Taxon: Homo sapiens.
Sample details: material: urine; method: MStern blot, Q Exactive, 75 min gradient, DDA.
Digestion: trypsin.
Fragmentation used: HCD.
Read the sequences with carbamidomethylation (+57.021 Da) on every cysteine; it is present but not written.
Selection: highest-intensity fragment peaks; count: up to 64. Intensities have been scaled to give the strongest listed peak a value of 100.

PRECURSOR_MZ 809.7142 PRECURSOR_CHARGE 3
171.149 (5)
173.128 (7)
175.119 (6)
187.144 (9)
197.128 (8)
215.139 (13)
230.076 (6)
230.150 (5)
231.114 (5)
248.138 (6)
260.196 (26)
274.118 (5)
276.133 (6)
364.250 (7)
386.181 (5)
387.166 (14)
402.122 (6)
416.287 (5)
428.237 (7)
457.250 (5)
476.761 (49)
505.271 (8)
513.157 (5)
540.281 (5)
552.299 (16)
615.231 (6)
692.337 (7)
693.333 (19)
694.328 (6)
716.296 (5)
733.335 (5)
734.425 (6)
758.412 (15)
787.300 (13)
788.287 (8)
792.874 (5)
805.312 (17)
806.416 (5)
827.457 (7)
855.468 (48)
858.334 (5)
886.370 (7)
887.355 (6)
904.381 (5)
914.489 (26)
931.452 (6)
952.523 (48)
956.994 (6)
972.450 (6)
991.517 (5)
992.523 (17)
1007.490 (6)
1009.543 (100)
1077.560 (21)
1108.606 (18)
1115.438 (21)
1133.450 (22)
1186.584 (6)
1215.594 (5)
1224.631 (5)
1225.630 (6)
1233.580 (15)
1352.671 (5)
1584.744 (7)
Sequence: QFQN(deam)GNDVNDWVGPPNNNGVIK, 0.85; or QFQNGN(deam)DVNDWVGPPNNNGVIK, 0.15
Too few site-determining ions to place the modification firmly.
Mods: deamidation on N4
Chemical formula: C105H155N31O36
Precursor mass error: -1.8 ppm
Explained intensity: 62%
Neutral mass: 2426.121 Da
Stretches of unproven order: Q1-F2, Q3-D7, N9-D10, G19-V20, I21-K22
Fragment ions (top candidate): 230.076 [internal ND], 248.138 [a2], 260.196 [y2], 276.133 [b2], 386.181 [b3-H2O], 387.166 [b3-NH3], 402.122 [internal N(deam)GND], 416.287 [y4], 428.237 [y8^2], 476.761 [y9^2], 505.271 [y10^2], 758.412 [y7], 787.300 [b7-H2O], 788.287 [b7-NH3], 805.312 [b7], 855.468 [y8], 886.370 [b8-H2O], 887.355 [b8-NH3], 904.381 [b8], 952.523 [y9], 992.523 [y10-NH3], 1009.543 [y10], 1108.606 [y11], 1115.438 [b10-H2O], 1133.450 [b10]